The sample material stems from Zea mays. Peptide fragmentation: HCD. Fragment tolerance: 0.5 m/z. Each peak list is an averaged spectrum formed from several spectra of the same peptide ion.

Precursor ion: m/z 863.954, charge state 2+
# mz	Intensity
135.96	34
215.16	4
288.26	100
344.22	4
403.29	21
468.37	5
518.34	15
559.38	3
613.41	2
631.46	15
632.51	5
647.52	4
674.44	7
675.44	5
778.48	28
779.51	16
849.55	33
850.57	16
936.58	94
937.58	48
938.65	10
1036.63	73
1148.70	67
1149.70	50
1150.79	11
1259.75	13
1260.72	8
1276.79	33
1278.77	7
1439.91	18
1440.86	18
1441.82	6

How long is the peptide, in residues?
Residue count: 15.

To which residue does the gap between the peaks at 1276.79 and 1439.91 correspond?
The distance between the peaks is 163.12, which fits the residue mass of tyrosine (Y), 163.06.

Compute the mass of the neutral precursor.
1725.893 Da = 2 × (m/z − 1.00728).

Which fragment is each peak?
403.29 [y3 +DLR] | 518.34 [y4 +D] | 631.46 [y5 +I] | 778.48 [y6 +F] | 849.55 [y7 +A] | 936.58 [y8 +S] | 1148.70 [y10 +IV] | 1276.79 [y11 +Q] | 1439.91 [y12 +Y] | 613.41 [y5-H2O] | 1259.75 [y11-NH3] | 674.44 [b6-H2O] | 288.26 [y2 or b3] | 632.51 [y5 isotope] | 779.51 [y6 isotope] | 850.57 [y7 isotope] | 937.58 [y8 isotope] | 1149.70 [y10 isotope] | 1260.72 [y11-NH3 isotope] | 1440.86 [y12 isotope]

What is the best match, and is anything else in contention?
1. TSVYQIVSAFIDDLR: 99%

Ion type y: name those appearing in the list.
y3, y4, y5, y6, y7, y8, y10, y11 and y12.

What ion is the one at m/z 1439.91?
m/z 1439.91 is y12: the last 12 residues (YQIVSAFIDDLR), charge 1+.